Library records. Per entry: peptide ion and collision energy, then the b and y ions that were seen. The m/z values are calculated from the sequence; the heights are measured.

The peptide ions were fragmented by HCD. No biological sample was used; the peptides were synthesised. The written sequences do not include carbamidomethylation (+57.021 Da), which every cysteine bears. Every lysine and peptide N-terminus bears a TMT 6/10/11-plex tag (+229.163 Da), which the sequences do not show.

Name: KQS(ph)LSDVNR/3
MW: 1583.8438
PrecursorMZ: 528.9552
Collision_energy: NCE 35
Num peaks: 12
175.119 72 y_1
289.162 7 y_2
294.218 33 b_1^2+
358.247 32 b_2^2+
388.230 100 y_3
498.288 4 b_4^2+
503.257 9 y_4
590.289 23 y_5
599.318 44 b_6^2+
648.852 8 b_7^2+
703.373 25 y_6
705.873 12 b_8^2+

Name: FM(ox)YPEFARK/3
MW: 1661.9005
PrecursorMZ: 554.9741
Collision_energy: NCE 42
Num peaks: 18
266.692 6 y_2^2+
302.211 10 y_3^2+
375.745 100 y_4^2+
376.276 86 y_1
377.239 89 b_1
488.793 59 y_6^2+
524.274 35 b_2
532.377 5 y_2
570.324 52 y_7^2+
603.414 3 y_3
644.323 3 b_8^2+
687.337 20 b_3
750.482 7 y_4
879.525 5 y_5
913.433 5 b_5
976.578 36 y_6
1139.641 7 y_7
1286.677 20 y_8

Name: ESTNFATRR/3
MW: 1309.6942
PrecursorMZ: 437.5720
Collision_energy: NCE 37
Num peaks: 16
175.119 100 y_1
252.156 11 y_4^2+
325.690 10 y_5^2+
331.220 11 y_2
359.213 34 b_1
432.268 9 y_3
446.245 48 b_2
476.752 29 y_8^2+
503.305 10 y_4
547.292 47 b_3
568.799 13 b_8^2+
650.373 5 y_5
661.335 80 b_4
808.404 10 b_5
879.441 7 b_6
952.496 7 y_8

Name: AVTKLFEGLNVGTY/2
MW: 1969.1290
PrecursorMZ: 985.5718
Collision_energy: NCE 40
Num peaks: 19
182.081 19 y_1
283.129 11 y_2
301.207 43 b_1
340.150 2 y_3
400.276 27 b_2
501.323 14 b_3
624.392 62 b_7^2+
652.903 100 b_8^2+
709.445 37 b_9^2+
766.466 78 b_10^2+
816.000 4 b_11^2+
844.511 4 b_12^2+
858.581 16 b_4
971.665 10 b_5
1118.734 5 b_6
1247.776 5 b_7
1304.798 5 b_8
1417.882 2 b_9
1531.925 2 b_10

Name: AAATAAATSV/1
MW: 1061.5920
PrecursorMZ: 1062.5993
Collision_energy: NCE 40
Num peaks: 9
205.118 3 y_2
301.207 82 b_1
372.244 100 b_2
443.282 84 b_3
544.329 73 b_4
615.366 51 b_5
686.403 29 b_6
757.441 7 b_7
858.488 1 b_8

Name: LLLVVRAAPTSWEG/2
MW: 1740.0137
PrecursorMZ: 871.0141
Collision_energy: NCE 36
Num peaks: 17
343.254 100 b_1
456.338 50 b_2
533.371 16 b_8^2+
569.422 42 b_3
632.421 10 b_10^2+
668.491 35 b_4
675.937 31 b_11^2+
676.294 23 y_6
767.559 20 b_5
768.977 18 b_12^2+
833.498 56 b_13^2+
1065.735 15 b_8
1073.537 16 y_10
1172.606 23 y_11
1285.690 46 y_12
1350.867 15 b_11
1398.774 39 y_13

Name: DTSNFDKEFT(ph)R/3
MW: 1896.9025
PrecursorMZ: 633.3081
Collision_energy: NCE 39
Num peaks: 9
175.119 72 y_1
345.197 100 b_1
495.255 8 y_5^2+
533.277 36 b_3
647.320 69 b_4
698.361 87 b_8^2+
771.896 13 b_9^2+
794.388 17 b_5
909.415 100 b_6

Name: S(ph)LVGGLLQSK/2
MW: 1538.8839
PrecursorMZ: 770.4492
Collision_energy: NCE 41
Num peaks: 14
376.276 82 y_1
397.169 51 b_1
463.308 100 y_2
591.366 58 y_3
609.321 7 b_3
666.343 3 b_4
704.450 32 y_4
723.364 5 b_5
817.534 7 y_5
836.448 3 b_6
874.556 10 y_6
931.577 34 y_7
1030.646 11 y_8
1143.730 5 y_9

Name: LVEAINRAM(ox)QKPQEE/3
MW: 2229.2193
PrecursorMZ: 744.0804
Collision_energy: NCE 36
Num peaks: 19
148.060 6 y_1
277.103 3 y_2
343.254 100 b_1
405.162 6 y_3
442.323 44 b_2
502.214 92 y_4
513.319 42 b_7^2+
548.837 7 b_8^2+
571.365 63 b_3
622.355 3 b_9^2+
642.402 72 b_4
686.384 9 b_10^2+
755.486 45 b_5
830.438 10 y_12^2+
859.472 22 y_5
869.529 12 b_6
894.959 9 y_13^2+
944.493 13 y_14^2+
987.531 9 y_6